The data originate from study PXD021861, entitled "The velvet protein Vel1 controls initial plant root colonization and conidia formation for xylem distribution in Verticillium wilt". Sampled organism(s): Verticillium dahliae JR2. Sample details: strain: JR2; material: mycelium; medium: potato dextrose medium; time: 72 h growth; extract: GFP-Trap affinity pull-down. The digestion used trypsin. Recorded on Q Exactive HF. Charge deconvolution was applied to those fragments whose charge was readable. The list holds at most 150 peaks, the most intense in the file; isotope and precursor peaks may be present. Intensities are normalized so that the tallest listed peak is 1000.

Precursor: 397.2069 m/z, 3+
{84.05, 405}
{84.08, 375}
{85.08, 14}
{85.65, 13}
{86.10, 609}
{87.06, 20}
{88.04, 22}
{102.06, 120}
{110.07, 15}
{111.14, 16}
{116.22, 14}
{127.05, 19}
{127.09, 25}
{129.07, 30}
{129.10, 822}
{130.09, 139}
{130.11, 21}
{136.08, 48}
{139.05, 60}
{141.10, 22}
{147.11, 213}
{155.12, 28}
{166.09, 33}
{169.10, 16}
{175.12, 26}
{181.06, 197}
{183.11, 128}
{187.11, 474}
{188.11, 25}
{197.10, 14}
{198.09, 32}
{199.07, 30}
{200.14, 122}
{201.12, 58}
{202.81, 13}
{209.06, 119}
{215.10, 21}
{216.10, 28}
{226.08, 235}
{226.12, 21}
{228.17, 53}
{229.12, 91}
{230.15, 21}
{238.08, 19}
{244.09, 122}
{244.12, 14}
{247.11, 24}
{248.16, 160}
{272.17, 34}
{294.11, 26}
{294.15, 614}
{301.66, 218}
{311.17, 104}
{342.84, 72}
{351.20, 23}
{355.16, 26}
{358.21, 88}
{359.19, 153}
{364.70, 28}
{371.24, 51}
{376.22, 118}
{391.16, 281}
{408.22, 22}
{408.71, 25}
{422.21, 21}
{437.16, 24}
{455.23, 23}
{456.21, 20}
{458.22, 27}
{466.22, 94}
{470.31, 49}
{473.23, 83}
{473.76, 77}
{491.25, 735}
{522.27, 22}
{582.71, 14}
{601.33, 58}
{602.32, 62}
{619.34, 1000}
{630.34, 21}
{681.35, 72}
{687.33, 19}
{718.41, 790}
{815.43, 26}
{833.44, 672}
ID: ENIDVKDQTK - 99%
Modified residues: none
Formula: C49H84N14O20
Error: +0.2 ppm
Matched intensity: 76%
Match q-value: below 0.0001
Protein: Enolase (BJF96_g7533, A0A2J8FR21)
Position in protein: 80-89
Order taken from the database: E1-N2
Explained peaks:
| m/z | ion |
|---|---|
| 619.34 | y5 |
| 129.10 | y1-H2O |
| 718.41 | y6 |
| 491.25 | y4 |
| 833.44 | y7 |
| 86.10 | imm L/I |
| 187.11 | DV-CO internal |
| 84.05 | imm E-H2O |
| 84.08 | imm K-NH3 |
| 226.08 | b2-H2O |
| 301.66 | y5-NH3++ |
| 147.11 | y1 |
| 248.16 | y2 |
| 359.19 | y3-NH3 |
| 130.09 | y1-NH3 |
| 244.09 | b2 |
| 102.06 | a1 |
| 376.22 | y3 |
| 229.12 | ID internal |
| 358.21 | y3-H2O |
| 473.23 | y4-H2O |
| 473.76 | y8++ |
| 681.35 | b6-H2O |
| 602.32 | y5-NH3 |
| 201.12 | ID-CO internal |
| 601.33 | y5-H2O |
| 228.17 | VK internal |
| 216.10 | a2 |
| 458.22 | DVKD internal |
| 815.43 | y7-H2O |
| 188.11 | DV-CO internal iso1 |
| 408.71 | y7-NH3++ |
| 351.20 | y6-NH3++ |
| 522.27 | y9-NH3++ |
| 88.04 | imm D |
| 408.22 | y7-H2O++ |
| 130.11 | y1-H2O iso1 |
| 215.10 | DV internal |
| 230.15 | y2-H2O |
| 87.06 | imm N |
| 85.08 | imm K-NH3 iso1 |